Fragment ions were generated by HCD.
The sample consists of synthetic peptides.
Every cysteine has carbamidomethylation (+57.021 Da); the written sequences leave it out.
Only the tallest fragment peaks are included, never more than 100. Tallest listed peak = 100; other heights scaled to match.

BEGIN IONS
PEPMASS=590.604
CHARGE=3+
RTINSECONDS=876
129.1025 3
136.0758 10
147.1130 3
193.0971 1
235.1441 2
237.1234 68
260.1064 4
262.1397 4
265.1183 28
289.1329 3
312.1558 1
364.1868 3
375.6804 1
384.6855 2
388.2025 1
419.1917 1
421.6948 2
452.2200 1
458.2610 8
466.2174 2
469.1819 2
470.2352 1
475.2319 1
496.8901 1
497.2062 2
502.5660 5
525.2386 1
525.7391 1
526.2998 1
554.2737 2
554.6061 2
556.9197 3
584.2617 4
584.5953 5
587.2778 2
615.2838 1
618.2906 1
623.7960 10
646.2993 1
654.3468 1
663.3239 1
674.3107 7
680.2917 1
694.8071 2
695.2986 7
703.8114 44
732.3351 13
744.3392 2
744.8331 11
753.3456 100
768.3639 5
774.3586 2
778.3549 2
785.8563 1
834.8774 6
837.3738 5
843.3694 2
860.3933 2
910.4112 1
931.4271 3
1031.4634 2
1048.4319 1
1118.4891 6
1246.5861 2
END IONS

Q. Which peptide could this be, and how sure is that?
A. {"TYVCKSGNQGGCPVDK": "very strong"}

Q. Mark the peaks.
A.
- 129.1025: y1-H2O
- 136.0758: Y immonium
- 147.1130: y1
- 237.1234: a2
- 260.1064: int. VC
- 262.1397: y2
- 265.1183: b2
- 289.1329: int. CK
- 312.1558: int. PVD
- 364.1868: b3
- 388.2025: int. VCK
- 421.6948: y8-H2O++
- 458.2610: y4
- 475.2319: int. VCKS
- 502.5660: y14+++
- 556.9197: y15+++
- 584.5953: parent-H2O+++
- 615.2838: y12-NH3++
- 618.2906: y5
- 623.7960: y12++
- 694.8071: y13-H2O++
- 695.2986: y13-NH3++
- 703.8114: y13++
- 732.3351: y7
- 744.3392: y14-H2O++
- 744.8331: y14-NH3++
- 753.3456: y14++
- 778.3549: b7-H2O
- 834.8774: y15++
- 843.3694: y8-NH3
- 860.3933: y8
- 910.4112: b8
- 1031.4634: y10
- 1118.4891: y11
- 1246.5861: y12
Likely also present: PRSEPSNYYSSESHK, 3+, precursor 589.94. Ions: b4 470.2352, y5 587.2778, y6 674.3107, b7 768.3639, y7 837.3738, b8 931.4271